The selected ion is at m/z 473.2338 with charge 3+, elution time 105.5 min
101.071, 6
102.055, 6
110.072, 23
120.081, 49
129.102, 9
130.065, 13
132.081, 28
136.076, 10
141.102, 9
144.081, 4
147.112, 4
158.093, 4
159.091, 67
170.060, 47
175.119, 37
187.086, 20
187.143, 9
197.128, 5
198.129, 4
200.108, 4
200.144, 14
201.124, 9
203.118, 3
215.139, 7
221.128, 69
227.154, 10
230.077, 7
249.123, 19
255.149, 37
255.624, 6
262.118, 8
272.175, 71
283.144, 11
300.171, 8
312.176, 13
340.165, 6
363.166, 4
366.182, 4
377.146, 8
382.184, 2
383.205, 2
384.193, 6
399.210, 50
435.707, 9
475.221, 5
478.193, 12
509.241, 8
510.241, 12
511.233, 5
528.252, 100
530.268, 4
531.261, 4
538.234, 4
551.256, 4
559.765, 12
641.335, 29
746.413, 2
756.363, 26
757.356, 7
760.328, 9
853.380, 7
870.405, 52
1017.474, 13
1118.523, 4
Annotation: 175.119 [y1], 312.176 [y2], 399.210 [y3], 200.108 [y3++], 528.252 [y4], 641.335 [y5], 756.363 [y6], 870.405 [y7], 435.707 [y7++], 1017.474 [y8], 509.241 [y8++], 1118.523 [y9], 559.765 [y9++], 300.171 [b2], 158.093 [y1-NH3], 382.184 [y3-NH3], 510.241 [y4-H2O], 255.624 [y4-H2O++], 853.380 [y7-NH3], 551.256 [y9-NH3++], 383.205 [b3-H2O], 760.328 [b6-NH3], 272.175 [a2], 187.143 [internal IT-CO], 197.128 [internal IT-H2O], 215.139 [internal IT], 221.128 [internal TF-CO], 230.077 [internal ND], 249.123 [internal TF], 262.118 [internal FN], 363.166 [internal TFN], 377.146 [internal FND], 478.193 [internal TFND], 102.055 [immonium E], 110.072 [immonium H], 120.081 [immonium F], 159.091 [immonium W]
Rank 1: WITFNDIESHR 75%; or WITFNDLESHR 20%
Observed mass: 1416.680 Da

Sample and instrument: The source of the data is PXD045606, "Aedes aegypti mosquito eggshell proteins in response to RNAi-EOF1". Species: Aedes aegypti aegypti. The sample was digested using trypsin. The peptides were measured on Q Exactive Plus.